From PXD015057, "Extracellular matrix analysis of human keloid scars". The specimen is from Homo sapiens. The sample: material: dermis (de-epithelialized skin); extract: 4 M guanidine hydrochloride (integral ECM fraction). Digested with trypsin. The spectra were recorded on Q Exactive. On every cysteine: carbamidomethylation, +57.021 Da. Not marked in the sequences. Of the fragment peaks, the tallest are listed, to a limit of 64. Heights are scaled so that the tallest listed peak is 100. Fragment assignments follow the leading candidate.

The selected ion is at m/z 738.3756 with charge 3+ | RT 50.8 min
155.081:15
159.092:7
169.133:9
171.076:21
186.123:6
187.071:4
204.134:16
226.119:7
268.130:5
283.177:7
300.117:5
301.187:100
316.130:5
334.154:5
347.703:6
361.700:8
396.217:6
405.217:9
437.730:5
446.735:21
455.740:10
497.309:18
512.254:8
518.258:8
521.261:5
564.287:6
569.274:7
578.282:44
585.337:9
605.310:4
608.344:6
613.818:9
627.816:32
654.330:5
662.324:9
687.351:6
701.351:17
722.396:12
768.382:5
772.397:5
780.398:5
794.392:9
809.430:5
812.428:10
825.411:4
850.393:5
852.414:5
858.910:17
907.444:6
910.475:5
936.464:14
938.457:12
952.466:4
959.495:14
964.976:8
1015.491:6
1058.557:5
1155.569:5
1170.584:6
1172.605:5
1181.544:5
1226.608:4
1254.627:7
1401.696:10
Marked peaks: 204.134 (y2+ +GK), 301.187 (y3+ +P), 497.309 (y5+ +PV), 812.428 (y7+ +WE), 959.495 (y8+ +F), 1172.605 (y10+ +NV), 585.337 (b5+), 722.396 (b6+ +H), 361.700 (b6++), 809.430 (b7+ +S), 405.217 (b7++), 910.475 (b8+ +T), 455.740 (b8++), 521.261 (b9++ +M), 1155.569 (b10+ +N), 578.282 (b10++), 1254.627 (b11+ +V), 627.816 (b11++), 1401.696 (b12+ +F), 701.351 (b12++), 794.392 (b13++ +W), 858.910 (b14++ +E), 907.444 (b15++ +P), 186.123 (y2-H2O+), 283.177 (y3-H2O+), 608.344 (y6-H2O+), 446.735 (b8-H2O++), 512.254 (b9-H2O++), 569.274 (b10-H2O++), 850.393 (b14-NH3++), 155.081 (internal-PG), 316.130 (internal-WE), 334.154 (internal-FW), 159.092 (imm W)
Putative peptide: LRDVTHSTMNVFWEPVPGK (99%)
Modified residues: none | Mass error: -2.2 ppm | Bonds covered: 13 of 18 | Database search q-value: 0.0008 | Protein: Collagen alpha-1(XII) chain (COL12A1, Q99715) | Protein positions: 1574-1592 | Observed mass: 2212.105 Da